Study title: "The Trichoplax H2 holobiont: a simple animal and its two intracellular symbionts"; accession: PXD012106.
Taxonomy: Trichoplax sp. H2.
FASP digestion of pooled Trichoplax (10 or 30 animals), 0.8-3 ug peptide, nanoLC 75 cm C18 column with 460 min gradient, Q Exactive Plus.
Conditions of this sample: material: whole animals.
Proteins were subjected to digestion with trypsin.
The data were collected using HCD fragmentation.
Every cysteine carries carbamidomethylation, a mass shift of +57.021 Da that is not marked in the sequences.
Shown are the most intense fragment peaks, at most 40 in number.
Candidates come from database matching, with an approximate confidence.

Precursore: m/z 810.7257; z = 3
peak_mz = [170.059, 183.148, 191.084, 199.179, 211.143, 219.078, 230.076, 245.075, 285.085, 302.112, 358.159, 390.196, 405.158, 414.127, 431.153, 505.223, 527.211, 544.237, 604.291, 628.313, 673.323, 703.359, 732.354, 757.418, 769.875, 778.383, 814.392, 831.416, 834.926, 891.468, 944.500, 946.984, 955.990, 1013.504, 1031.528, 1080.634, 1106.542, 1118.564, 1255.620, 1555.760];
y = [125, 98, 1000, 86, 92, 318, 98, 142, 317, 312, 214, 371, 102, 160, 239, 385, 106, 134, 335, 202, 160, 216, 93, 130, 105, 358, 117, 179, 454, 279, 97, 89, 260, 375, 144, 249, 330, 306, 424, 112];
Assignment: SMWDELINSVHSSIQVVDNEK, almost certain, 99%
Molecular formula: C104H164N28O37S | Bond coverage: 15 of 20
Fragment ions: {"191.08": "a2", "219.08": "b2", "230.08": "int. DN", "245.08": "int. DE", "302.11": "int. WD", "358.16": "int. DEL", "390.20": "y3", "405.16": "b3", "431.15": "int. WDE", "505.22": "y4", "544.24": "int. WDEL", "604.29": "y5", "628.31": "y11 2+", "703.36": "y6", "769.88": "y14-NH3 2+", "778.38": "y14 2+", "814.39": "y7-NH3", "831.42": "y7", "834.93": "y15 2+", "891.47": "y16 2+", "944.50": "y8", "946.98": "y17-H2O 2+", "955.99": "y17 2+", "1013.50": "y18 2+", "1031.53": "y9", "1106.54": "y19 2+", "1118.56": "y10", "1255.62": "y11", "1555.76": "y14"}